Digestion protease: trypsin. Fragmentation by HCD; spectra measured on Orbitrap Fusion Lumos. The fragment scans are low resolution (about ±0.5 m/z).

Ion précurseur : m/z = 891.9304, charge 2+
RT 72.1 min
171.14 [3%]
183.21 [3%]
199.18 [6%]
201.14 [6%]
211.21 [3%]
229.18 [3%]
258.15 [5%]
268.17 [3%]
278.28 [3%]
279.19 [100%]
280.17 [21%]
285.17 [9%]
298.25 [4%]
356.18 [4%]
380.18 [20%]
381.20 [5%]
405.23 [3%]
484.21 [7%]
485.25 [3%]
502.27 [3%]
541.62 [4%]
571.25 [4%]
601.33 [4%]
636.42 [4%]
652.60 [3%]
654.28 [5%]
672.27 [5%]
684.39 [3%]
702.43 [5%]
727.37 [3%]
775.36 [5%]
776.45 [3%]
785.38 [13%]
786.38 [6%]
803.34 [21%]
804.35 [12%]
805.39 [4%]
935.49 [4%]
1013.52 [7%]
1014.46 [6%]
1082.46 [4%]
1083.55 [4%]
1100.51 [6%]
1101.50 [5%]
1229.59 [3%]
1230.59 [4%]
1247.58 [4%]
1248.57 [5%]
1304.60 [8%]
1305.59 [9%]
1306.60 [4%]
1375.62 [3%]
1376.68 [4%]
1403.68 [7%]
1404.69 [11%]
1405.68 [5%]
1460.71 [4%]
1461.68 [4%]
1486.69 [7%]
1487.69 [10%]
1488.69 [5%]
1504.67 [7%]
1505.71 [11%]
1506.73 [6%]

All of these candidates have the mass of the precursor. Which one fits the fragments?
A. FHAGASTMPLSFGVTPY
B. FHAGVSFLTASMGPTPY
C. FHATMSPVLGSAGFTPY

Selected: A, FHAGASTMPLSFGVTPY. Matched b and y ions per candidate: 16 for A, 9 for B and 7 for C.

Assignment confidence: 0.99
Peaks accounted for:
  279.19 y2
  285.17 b2
  356.18 b3
  380.18 y3
  381.20 y3 iso1
  484.21 b5
  485.25 b5 iso1
  571.25 b6
  654.28 b7-H2O
  672.27 b7
  775.36 a8
  785.38 b8-H2O
  786.38 b8-H2O iso1
  803.34 b8
  804.35 b8 iso1
  1013.52 b10
  1014.46 b10 iso1
  1082.46 b11-H2O
  1100.51 b11
  1101.50 b11 iso1
  1229.59 b12-H2O
  1247.58 b12
  1304.60 b13
  1403.68 b14
  1486.69 b15-H2O
  1487.69 b15-NH3
  1488.69 b15-NH3 iso1
  1504.67 b15